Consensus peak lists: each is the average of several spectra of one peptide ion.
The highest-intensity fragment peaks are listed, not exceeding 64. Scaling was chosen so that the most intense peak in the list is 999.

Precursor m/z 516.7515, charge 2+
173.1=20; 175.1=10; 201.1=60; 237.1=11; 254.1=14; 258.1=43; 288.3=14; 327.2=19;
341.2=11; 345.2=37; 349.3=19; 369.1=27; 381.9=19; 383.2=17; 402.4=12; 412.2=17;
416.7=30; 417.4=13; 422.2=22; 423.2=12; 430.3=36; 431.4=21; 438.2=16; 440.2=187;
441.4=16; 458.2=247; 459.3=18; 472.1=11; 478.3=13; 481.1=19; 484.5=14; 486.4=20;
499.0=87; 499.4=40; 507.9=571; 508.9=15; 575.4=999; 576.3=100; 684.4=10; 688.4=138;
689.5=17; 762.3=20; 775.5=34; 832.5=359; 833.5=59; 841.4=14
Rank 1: AEGSLPESSR
Posterior probability: 99%
Modifications: none; Formula: C41H69N13O18; Theoretical neutral mass: 1031.4884 Da; Share of listed intensity explained: 84%; Cleavages seen: 4 of 9; Protein match: Angiotensin-converting enzyme (Ace, P47820); Location: 1239-1248; Species: Rattus norvegicus; Order taken from the database: A1-E2, P6-R10
Peak labels: 201.1 -> b2, 258.1 -> b3, 345.2 -> b4, 416.7 -> y8^2, 430.3 -> a5, 440.2 -> b5-H2O, 441.4 -> b5-H2O+i, 458.2 -> b5, 459.3 -> b5+i, 507.9 -> p-H2O^2, 575.4 -> y5, 576.3 -> y5+i, 688.4 -> y6, 689.5 -> y6+i, 775.5 -> y7, 832.5 -> y8, 833.5 -> y8+i

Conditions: The sample was prepared from Rattus norvegicus. Peptides were fragmented with CID. Fragment m/z values are accurate only to about 0.5.